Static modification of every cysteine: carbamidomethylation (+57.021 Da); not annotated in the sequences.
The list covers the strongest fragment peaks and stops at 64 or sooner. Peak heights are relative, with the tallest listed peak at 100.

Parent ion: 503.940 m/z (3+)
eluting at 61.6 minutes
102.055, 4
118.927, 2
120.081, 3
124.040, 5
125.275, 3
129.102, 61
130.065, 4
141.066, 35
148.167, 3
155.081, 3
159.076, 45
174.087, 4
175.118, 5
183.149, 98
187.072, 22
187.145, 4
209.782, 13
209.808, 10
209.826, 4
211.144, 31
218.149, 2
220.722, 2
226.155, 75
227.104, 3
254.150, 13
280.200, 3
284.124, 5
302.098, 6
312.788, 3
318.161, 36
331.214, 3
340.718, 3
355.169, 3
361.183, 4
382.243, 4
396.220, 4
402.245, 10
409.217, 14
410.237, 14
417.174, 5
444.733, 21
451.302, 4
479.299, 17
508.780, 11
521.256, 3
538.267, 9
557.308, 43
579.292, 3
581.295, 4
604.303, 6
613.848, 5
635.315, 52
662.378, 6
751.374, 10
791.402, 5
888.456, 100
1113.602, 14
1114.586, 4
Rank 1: GEPIPKPGVPESFR
Confidence: confident, 99%
Calculated monoisotopic mass: 1508.7987 Da
Cleavages seen: 10 of 13
Precursor neutral mass: 1508.798 Da
Explained peaks: 102.055: imm(E) | 120.081: imm(F) | 155.081: int(PG) | 159.076: a2 | 175.118: y1 | 183.149: int(PI-CO) | 187.072: b2 | 211.144: int(PI) | 226.155: int(PK) | 227.104: int(EP) | 254.150: int(PGV) | 284.124: b3 | 318.161: y5^2+ | 382.243: int(KPGV) | 409.217: y3 | 444.733: y8^2+ | 479.299: int(PKPGV) | 508.780: y9^2+ | 538.267: y4 | 557.308: y10^2+ | 613.848: y11^2+ | 635.315: y5 | 662.378: y12^2+ | 791.402: y7 | 888.456: y8 | 1113.602: y10

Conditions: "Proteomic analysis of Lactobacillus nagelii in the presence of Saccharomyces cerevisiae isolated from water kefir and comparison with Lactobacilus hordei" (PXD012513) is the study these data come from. Label-free proteomics of water kefir lactic acid bacteria (Lactobacillus nagelii and Lactobacillus hordei) grown alone or in co-culture with Saccharomyces cerevisiae, to predict metabolic exchange between bacteria and yeast. Cultures were grown in water kefir medium for 10 h in triplicate; this dataset holds a single-culture L. hordei run. Sample conditions: organism: Liquorilactobacillus hordei; strain: TMW 1.1822; material: whole culture cells; treatment: none (single culture); time: 10 hour; medium: water kefir medium. Protein digestion was performed with trypsin. How were the spectra acquired? On Q Exactive HF, using HCD.